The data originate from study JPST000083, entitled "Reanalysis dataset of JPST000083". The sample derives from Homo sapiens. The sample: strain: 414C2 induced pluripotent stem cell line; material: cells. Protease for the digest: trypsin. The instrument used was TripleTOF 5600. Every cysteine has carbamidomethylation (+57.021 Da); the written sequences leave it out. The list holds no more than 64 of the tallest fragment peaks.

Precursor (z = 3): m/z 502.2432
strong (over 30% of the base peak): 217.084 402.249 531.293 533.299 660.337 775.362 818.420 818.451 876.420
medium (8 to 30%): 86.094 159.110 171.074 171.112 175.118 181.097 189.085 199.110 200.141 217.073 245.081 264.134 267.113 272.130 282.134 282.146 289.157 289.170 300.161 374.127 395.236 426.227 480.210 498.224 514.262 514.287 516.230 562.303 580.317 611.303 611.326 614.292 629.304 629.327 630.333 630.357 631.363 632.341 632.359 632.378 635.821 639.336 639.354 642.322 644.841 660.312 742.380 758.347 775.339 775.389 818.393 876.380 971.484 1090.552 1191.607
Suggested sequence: TDPTTLTDEEINR
Confidence: confident, 99%
Modified residues: none
Chemical formula: C61H101N17O27
Backbone bonds with an ion: 11 of 12
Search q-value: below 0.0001
Taxon: Homo sapiens
Stretches of unproven order: T1-D2
Matched peaks: 86.09 imm. L/I, 175.12 y1+, 181.10 internal PT-H2O, 189.09 a2+, 199.11 internal PT, 217.08 b2+, 245.08 internal DE, 272.13 y2-NH3+, 289.16 y2+, 402.25 y3+, 498.22 b5-H2O+, 514.26 y4-NH3+, 516.23 b5+, 531.29 y4+, 611.30 b6-H2O+, 629.30 b6+, 635.82 y11-H2O++, 642.32 y5-H2O+, 660.34 y5+, 758.35 y6-NH3+, 775.36 y6+, 876.42 y7+, 971.48 y8-H2O+, 1090.55 y9+, 1191.61 y10+